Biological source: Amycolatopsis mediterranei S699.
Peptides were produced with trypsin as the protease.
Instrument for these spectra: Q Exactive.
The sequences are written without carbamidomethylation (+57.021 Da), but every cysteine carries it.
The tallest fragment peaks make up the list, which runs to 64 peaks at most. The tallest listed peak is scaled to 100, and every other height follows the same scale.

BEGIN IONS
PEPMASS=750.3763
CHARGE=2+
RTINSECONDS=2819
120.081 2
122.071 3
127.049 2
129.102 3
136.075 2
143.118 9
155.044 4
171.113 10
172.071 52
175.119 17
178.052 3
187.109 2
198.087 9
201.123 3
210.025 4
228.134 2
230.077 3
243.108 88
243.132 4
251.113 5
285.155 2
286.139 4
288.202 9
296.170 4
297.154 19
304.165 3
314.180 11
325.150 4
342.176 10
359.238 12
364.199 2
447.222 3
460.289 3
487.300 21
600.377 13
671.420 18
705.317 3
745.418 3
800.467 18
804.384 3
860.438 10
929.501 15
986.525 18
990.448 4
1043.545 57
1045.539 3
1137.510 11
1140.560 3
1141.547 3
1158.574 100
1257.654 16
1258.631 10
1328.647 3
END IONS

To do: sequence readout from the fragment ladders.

Precursor m/z 750.3763, charge 2+, neutral mass 1498.738 Da.

y series, C-terminal end first, starting from the mass of water plus a proton (19.018):
y1 175.119: +156.101 = R
y2 288.202: +113.083 = L/I
y3 359.238: +71.036 = A
y4 487.300: +128.062 = Q
y5 600.377: +113.077 = L/I
y6 671.420: +71.043 = A
y7 800.467: +129.047 = E
y8 929.501: +129.034 = E
y9 986.525: +57.024 = G
y10 1043.545: +57.020 = G
y11 1158.574: +115.029 = D
y12 1257.654: +99.080 = V
What is left from the last y ion to MH+: 242.09 = a gap consistent with N + Q

Here is the b series, read from the N-terminus and starting from a proton (1.007):
b2 172.071: +171.064 = a gap consistent with G + N
b3 243.108: +71.037 = A
b4 342.176: +99.068 = V

The steps fix [171.064 Da]AVDGGEEALQALR, where a mass stands for residues that they leave open. Leu and Ile weigh the same, so both are written L.

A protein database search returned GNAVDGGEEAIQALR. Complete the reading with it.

- GN: calculated 171.064, observed 171.064
The peptide's calculated mass is 1498.738 Da.

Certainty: 99%
Fragment assignments: {"y1": 175.119, "y2": 288.202, "y3": 359.238, "y4": 487.300, "y5": 600.377, "y6": 671.420, "y7": 800.467, "y8": 929.501, "y9": 986.525, "y10": 1043.545, "y11": 1158.574, "y12": 1257.654, "b2": 172.071, "b3": 243.108, "b4": 342.176, "y11-H2O": 1140.560, "y11-NH3": 1141.547, "b2-NH3": 155.044, "b4-NH3": 325.150, "a4": 314.180, "internal AV-CO": 143.118, "internal AV": 171.113, "internal DGG": 230.077, "internal NAV": 285.155, "internal AVD": 286.139}